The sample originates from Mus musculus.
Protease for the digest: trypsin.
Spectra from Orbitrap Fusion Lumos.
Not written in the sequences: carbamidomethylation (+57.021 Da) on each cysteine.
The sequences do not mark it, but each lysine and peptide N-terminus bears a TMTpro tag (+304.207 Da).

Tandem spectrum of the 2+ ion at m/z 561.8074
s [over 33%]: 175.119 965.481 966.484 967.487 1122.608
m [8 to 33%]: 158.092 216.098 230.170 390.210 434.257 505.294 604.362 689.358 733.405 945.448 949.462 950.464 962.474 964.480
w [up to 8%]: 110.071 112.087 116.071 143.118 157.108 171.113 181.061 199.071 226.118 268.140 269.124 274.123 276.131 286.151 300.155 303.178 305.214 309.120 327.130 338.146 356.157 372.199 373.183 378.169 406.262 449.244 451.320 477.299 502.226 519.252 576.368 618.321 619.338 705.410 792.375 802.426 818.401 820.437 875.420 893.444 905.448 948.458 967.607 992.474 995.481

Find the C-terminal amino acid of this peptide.
It is arginine (R).

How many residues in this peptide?
Residues: 7.

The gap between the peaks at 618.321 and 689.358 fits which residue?
The separation is 71.037, consistent with alanine (A) at residue mass 71.037.

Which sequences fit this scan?
- EAVESQR, 99%

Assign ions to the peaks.
mz,ion
175.119,y1
303.178,y2
390.210,y3
519.252,y4
618.321,y5
689.358,y6
434.257,b1
505.294,b2
604.362,b3
733.405,b4
820.437,b5
157.108,y1-H2O
158.092,y1-NH3
286.151,y2-NH3
372.199,y3-H2O
373.183,y3-NH3
502.226,y4-NH3
802.426,b5-H2O
406.262,a1
477.299,a2
576.368,a3
705.410,a4
1122.608,precursor
300.155,internal AVE
112.087,imm(R-NH3)
305.214,whole tag

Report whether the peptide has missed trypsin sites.
None.

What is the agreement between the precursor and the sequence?
Theory gives m/z 561.8073; the error is then +0.1 ppm.